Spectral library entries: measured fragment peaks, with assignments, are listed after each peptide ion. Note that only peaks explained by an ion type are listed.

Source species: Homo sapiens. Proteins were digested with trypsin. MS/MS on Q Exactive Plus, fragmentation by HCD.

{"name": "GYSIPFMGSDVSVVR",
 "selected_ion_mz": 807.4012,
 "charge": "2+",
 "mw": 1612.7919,
 "moz": [104.0533, 120.0810, 136.0759, 175.1187, 193.0970, 221.0918, 290.1133, 308.1228, 403.1960, 559.3531, 597.2964, 818.4349, 949.4711, 1096.5430, 1193.6005],
 "I": [62, 253, 223, 65, 160, 165, 390, 298, 40, 72, 141, 256, 210, 150, 999],
 "ann": ["Imm-M", "Imm-F", "Imm-Y", "y1", "a2", "b2", "b3-H2O", "b3", "b4-H2O", "y5", "y11^2", "y8", "y9", "y10", "y11"]}
Conf.: near certain

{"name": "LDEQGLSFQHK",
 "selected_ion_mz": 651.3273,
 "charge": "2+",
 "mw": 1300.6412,
 "moz": [101.0713, 102.0552, 110.0715, 120.0808, 129.1022, 130.0863, 147.1128, 201.1231, 217.0817, 229.1178, 240.0977, 245.0749, 258.1080, 266.1617, 284.1716, 358.1626, 412.2257, 430.1570, 463.7446, 464.2374, 528.2668, 543.2386, 559.2997, 594.7833, 646.3287, 759.4152, 816.4365, 927.4681, 1073.5206],
 "I": [343, 129, 999, 131, 390, 61, 276, 232, 53, 491, 170, 215, 169, 190, 406, 179, 51, 72, 52, 257, 140, 59, 182, 75, 442, 136, 603, 156, 61],
 "ann": ["Imm-Q", "Imm-E", "Imm-H", "Imm-F", "y1-H2O", "y1-NH3", "y1", "a2", "internal DE-CO", "b2", "internal EQ-H2O", "internal DE", "internal EQ", "y2-H2O", "y2", "b3", "y3", "internal DEQG", "y8-H2O^2", "y8-NH3^2", "y9-H2O^2", "b5", "y4", "y10^2", "y5", "y6", "y7", "y8-NH3", "y9"]}
Conf.: near certain